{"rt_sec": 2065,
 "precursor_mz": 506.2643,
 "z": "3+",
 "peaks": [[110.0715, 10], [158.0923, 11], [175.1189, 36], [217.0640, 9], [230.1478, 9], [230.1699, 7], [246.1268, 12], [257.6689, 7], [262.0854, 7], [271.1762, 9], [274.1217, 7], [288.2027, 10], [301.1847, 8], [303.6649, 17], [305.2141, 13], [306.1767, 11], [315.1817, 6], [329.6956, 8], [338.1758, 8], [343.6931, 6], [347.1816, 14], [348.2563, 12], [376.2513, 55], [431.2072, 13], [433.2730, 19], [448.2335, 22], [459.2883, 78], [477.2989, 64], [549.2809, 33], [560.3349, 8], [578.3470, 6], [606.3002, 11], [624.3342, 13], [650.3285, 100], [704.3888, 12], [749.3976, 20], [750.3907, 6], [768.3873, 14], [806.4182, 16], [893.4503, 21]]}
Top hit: (tmtpro)-ATM(ox)SGVTTC(cam)LR [99%]
Mods: a TMTpro tag on the N-terminus, oxidation on M3 and carbamidomethylation on C9 | Molecular formula: C55[13C]7H110N16[15N]2O21S2 | Intensity explained: 78% | Cleavages seen: 10 of 10 | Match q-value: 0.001 | Observed mass: 1515.771 Da
Fragment assignments:
mz,ion
158.0923,y1-NH3
175.1189,y1
246.1268,int C(cam)L-CO
262.0854,int TC(cam)
271.1762,y2-NH3
274.1217,int C(cam)L
288.2027,y2
305.2141,tag ion
348.2563,a1
376.2513,b1
431.2072,y3-NH3
448.2335,y3
459.2883,b2-H2O
477.2989,b2
549.2809,y4
560.3349,b3-CH4SO
624.3342,b3
650.3285,y5
704.3888,b5-CH4SO
749.3976,y6
768.3873,b5
806.4182,y7
893.4503,y8

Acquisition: The biological material was derived from Homo sapiens. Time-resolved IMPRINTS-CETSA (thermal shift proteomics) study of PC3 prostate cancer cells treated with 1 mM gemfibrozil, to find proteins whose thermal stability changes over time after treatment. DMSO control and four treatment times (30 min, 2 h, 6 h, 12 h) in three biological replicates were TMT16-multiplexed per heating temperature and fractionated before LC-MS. Sample conditions: strain: PC3; fraction: 7. The protease used was trypsin. MS2 spectra: HCD, acquired on Q Exactive.